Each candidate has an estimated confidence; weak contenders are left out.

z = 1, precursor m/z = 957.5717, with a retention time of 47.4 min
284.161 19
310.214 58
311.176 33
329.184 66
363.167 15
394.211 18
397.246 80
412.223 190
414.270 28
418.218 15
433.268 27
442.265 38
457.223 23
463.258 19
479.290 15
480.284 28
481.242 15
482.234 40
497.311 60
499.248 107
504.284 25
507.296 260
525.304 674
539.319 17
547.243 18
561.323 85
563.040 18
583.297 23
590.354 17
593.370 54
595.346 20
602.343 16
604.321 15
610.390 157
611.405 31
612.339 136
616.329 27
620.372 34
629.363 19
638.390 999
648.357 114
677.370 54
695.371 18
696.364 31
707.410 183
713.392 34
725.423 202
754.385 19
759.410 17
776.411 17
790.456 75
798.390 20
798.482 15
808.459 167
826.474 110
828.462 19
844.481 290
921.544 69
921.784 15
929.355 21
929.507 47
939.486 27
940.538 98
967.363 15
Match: IPVSQISTI
Confidence in the match: 0.90
Other contenders: PNVTILSTL (prob. 0.05)
Modified residues: none; Theoretical neutral mass: 956.5542 Da; Share of listed intensity explained: 77%; Bonds covered: 7 of 8; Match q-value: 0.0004; Protein match: mRNA export factor GLE1 (GLE1, Q53GS7); Residues: 428-436; Neutral mass: 956.564 Da
Marked peaks (top candidate):
284.161 19 internal PVS
310.214 58 b3
311.176 33 internal SQI-H2O
329.184 66 internal SQI
363.167 15 ?
394.211 18 ?
397.246 80 b4
412.223 190 internal PVSQ
414.270 28 ?
418.218 15 ?
433.268 27 y4
442.265 38 ?
457.223 23 ?
463.258 19 ?
479.290 15 ?
480.284 28 ?
481.242 15 ?
482.234 40 ?
497.311 60 a5
499.248 107 ?
504.284 25 ?
507.296 260 b5-H2O
525.304 674 b5
539.319 17 ?
547.243 18 ?
561.323 85 y5
563.040 18 ?
583.297 23 ?
590.354 17 ?
593.370 54 ?
595.346 20 ?
602.343 16 ?
604.321 15 ?
610.390 157 a6
611.405 31 ?
612.339 136 internal PVSQIS
616.329 27 ?
620.372 34 ?
629.363 19 ?
638.390 999 b6
648.357 114 y6
677.370 54 ?
695.371 18 ?
696.364 31 ?
707.410 183 b7-H2O
713.392 34 ?
725.423 202 b7
754.385 19 ?
759.410 17 ?
776.411 17 ?
790.456 75 ?
798.390 20 ?
798.482 15 a8
808.459 167 b8-H2O
826.474 110 b8
828.462 19 ?
844.481 290 y8
921.544 69 ?
921.784 15 ?
929.355 21 ?
929.507 47 ?
939.486 27 ?
940.538 98 precursor-NH3
967.363 15 ?

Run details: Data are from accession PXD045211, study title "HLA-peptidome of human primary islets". The biological source of the sample is Homo sapiens. The study asks how interferon-alpha changes the HLA class I peptide repertoire presented by pancreatic beta cells, relevant to type 1 diabetes. This dataset holds the validation arm: HLA-I-bound peptides eluted from untreated primary human islet preparations from two non-diabetic donors, each injected twice. Sample conditions: material: pancreatic islets; clinical group: non-diabetic donor; treatment: none (untreated); extract: HLA class I-bound peptides (W6/32 immunoprecipitation). No protease was used to prepare these peptides. Instrument = timsTOF SCP.